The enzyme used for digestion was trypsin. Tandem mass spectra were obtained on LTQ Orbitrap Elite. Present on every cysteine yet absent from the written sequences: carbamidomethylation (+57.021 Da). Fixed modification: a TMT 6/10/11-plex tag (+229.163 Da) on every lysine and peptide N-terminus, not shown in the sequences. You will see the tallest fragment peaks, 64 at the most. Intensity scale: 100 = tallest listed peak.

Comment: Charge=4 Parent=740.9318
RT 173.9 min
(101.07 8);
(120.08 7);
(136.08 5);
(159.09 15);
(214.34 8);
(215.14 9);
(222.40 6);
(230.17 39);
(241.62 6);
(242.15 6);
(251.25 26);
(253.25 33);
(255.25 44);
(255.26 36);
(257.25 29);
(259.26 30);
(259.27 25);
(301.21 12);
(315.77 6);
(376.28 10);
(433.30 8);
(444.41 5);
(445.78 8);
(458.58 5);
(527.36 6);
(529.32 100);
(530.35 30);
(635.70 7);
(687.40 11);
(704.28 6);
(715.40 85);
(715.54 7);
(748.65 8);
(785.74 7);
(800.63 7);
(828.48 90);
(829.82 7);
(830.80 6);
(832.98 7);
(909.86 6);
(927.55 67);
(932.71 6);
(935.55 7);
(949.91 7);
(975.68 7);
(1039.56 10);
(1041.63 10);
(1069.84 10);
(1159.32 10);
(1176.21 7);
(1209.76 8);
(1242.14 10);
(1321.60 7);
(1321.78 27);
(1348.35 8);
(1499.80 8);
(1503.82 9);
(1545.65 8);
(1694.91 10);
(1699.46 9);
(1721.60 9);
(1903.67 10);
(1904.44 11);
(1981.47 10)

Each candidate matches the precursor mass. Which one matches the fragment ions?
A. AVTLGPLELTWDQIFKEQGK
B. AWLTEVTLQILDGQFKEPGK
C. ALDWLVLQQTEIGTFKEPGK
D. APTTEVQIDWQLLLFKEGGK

ALDWLVLQQTEIGTFKEPGK, listed as C.

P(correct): 99%
Peak assignments: 101.07 Q immonium, 120.08 F immonium, 159.09 W immonium, 230.17 intact tag, 242.15 internal-LQ, 301.21 b1, 376.28 y1, 433.30 y2, 529.32 b3, 530.35 y3, 687.40 a4, 715.40 b4, 828.48 b5, 832.98 y11++, 927.55 b6, 1321.78 y8